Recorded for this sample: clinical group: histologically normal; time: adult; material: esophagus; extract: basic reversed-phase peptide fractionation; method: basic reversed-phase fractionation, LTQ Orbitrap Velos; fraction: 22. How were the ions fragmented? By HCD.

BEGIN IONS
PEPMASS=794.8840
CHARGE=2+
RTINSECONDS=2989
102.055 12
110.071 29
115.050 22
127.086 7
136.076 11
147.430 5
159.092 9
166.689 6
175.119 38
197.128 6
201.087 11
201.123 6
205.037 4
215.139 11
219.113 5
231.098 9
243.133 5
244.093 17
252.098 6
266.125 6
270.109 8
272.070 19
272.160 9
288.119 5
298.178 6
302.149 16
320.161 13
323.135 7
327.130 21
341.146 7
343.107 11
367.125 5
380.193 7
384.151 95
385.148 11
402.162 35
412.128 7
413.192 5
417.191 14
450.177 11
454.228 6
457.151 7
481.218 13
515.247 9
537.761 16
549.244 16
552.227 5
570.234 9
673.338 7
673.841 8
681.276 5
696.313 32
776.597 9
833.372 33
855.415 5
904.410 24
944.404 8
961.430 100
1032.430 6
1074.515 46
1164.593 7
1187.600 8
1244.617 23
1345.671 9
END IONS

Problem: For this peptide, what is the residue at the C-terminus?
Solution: It is arginine (R).

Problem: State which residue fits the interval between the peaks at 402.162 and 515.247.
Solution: Observed 113.085, residue mass 113.084, matched to leucine or isoleucine (L/I).

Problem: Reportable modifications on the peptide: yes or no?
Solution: Yes. To report: carbamylation on the N-terminus and carbamidomethylation on C12.

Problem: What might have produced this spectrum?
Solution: (carb)-AETGLLGAHFVC(cam)DR
Confidence: 99%

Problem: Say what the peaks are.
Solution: 102.055 [imm(E)], 110.071 [imm(H)], 115.050 [b1], 175.119 [y1], 231.098 [int(ET)], 244.093 [b2], 266.125 [int(GAH)], 270.109 [int(ETG-H2O)], 272.160 [int(TGL)], 288.119 [int(ETG)], 327.130 [b3-H2O], 384.151 [b4-H2O], 402.162 [b4], 413.192 [int(GAHF)], 450.177 [y3], 481.218 [y8 2+], 515.247 [b5], 537.761 [y9 2+], 549.244 [y4], 673.338 [y12 2+], 673.841 [y12 2+ 13C], 696.313 [y5], 833.372 [y6], 904.410 [y7], 944.404 [y8-NH3], 961.430 [y8], 1074.515 [y9], 1187.600 [y10], 1244.617 [y11], 1345.671 [y12]

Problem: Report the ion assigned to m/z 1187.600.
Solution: The annotation at m/z 1187.600 is y10, which stands for the last 10 residues (LLGAHFVCDR), charge 1+.